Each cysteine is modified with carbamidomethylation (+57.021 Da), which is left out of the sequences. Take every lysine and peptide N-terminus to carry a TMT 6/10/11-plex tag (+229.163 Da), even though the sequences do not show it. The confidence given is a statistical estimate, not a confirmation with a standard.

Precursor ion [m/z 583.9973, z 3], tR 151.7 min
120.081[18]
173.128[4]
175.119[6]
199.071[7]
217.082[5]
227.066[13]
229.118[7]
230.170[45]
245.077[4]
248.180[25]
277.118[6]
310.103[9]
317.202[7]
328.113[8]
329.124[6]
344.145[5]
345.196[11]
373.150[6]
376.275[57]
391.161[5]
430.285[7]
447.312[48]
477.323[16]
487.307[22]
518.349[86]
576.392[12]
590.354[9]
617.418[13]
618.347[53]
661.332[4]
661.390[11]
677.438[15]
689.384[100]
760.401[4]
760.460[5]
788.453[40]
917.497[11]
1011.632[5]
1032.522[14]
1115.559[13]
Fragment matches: {"y_1 +K": 376.275, "y_2 +A": 447.312, "y_3 +A": 518.349, "y_4 +V": 617.418, "b_1 +S": 317.202, "b_2 +L": 430.285, "b_3 +G": 487.307, "b_4 +M": 618.347, "b_5 +A": 689.384, "b_6 +V": 788.453, "b_7 +E": 917.497, "b_8 +D": 1032.522, "b_9-H2O": 1115.559, "a_4": 590.354, "a_5": 661.390, "a_6": 760.460, "int DT-H2O": 199.071, "int DT": 217.082, "int ED-H2O": 227.066, "int VE": 229.118, "int ED": 245.077, "int VED": 344.145, "tag ion": 230.170}
Suggested sequence: SLGMAVEDTVAAK 0.99
Modifications: only the fixed ones; Share of listed intensity explained: 78%; Backbone bonds with an ion: 12 of 12; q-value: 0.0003; Protein's organism: Homo sapiens

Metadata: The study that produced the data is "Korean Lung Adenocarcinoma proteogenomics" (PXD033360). Sample organism: Homo sapiens. Proteolysis was carried out with trypsin. MS2 spectra: HCD, acquired on Q Exactive.